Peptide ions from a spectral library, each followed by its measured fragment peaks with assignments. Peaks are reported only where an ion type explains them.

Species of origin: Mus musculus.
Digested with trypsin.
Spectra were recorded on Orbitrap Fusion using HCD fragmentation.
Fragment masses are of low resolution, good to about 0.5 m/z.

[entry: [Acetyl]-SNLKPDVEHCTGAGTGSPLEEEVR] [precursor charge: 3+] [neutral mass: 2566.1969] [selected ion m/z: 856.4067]
175.06	12 [y1]
226.11	36 [b2-18]
244.08	18 [b2]
274.26	10 [y2]
329.21	23 [a3]
357.16	22 [b3]
403.29	5 [y3]
436.36	5 [y7(2+)]
532.34	16 [y4]
583.43	26 [b10(2+)]
633.89	20 [b11(2+)]
662.48	25 [b12(2+)]
726.46	12 [b14(2+)]
796.49	9 [b7]
850.77	85 [precursor-18(3+)]
871.44	35 [y7]
908.44	11 [b8-17]
925.51	19 [b8]
926.55	11 [b8 iso1]
958.48	11 [y8]
993.47	9 [y19(2+)]
1015.54	32 [y9]
1016.56	14 [y9 iso1]
1033.18	26 [y20-18(2+)]
1042.20	100 [y20(2+)]
1106.24	29 [y21(2+)]
1116.61	14 [y10]
1173.60	38 [y11]
1174.57	14 [y11 iso1]
1244.60	9 [y12]
1245.66	6 [y12 iso1]
1301.66	34 [y13]
1302.68	14 [y13 iso1]
1402.67	9 [y14]
1403.66	5 [y14 iso1]
1505.65	2 [y15]
1506.62	2 [y15 iso1]
Certainty: 99%

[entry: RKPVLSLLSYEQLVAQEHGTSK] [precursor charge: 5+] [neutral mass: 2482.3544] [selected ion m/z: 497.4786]
129.13	25 [a1 or y1-18]
136.12	100 [immonium Y]
147.11	19 [y1]
392.22	16 [y4]
397.96	22 [b7(2+)]
429.49	71 [y8(2+) or b11(3+)]
478.96	55 [y9(2+)]
529.32	21 [y5]
535.60	27 [y10(2+)]
644.16	21 [b11(2+)]
658.36	19 [y6]
681.34	18 [b6]
768.44	15 [y7-18]
786.39	14 [y7]
794.52	15 [b7]
857.43	43 [y8]
858.43	26 [y8 iso1]
907.62	8 [b8]
956.49	13 [y9]
957.54	10 [y9 iso1]
976.64	8 [b9-18]
994.69	7 [b9]
1157.70	2 [b10]
1286.70	3 [b11]
1287.79	1 [b11 iso1]
Certainty: 98%

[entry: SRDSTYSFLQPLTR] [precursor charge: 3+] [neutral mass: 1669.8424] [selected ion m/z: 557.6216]
120.22	15 [immonium F]
136.15	27 [immonium Y]
175.09	11 [y1]
389.28	7 [y3]
399.31	5 [b7(2+)]
469.32	8 [y4-17]
486.38	100 [y4]
487.37	31 [y4 iso1]
547.31	8 [b5]
596.40	8 [y5-18]
597.39	16 [y5-17]
614.41	40 [y5]
615.41	14 [y5 iso1]
710.40	13 [b6 or y6-17]
727.46	23 [y6]
728.51	11 [y6 iso1]
779.40	21 [b7-18]
797.35	20 [b7]
798.33	10 [b7 iso1]
874.53	7 [y7]
875.50	4 [y7 iso1]
944.41	49 [b8]
945.41	23 [b8 iso1]
1039.59	1 [b9-18]
1057.53	10 [b9]
1058.49	8 [b9 iso1]
1185.57	4 [b10]
1186.56	3 [b10 iso1]
Certainty: 99%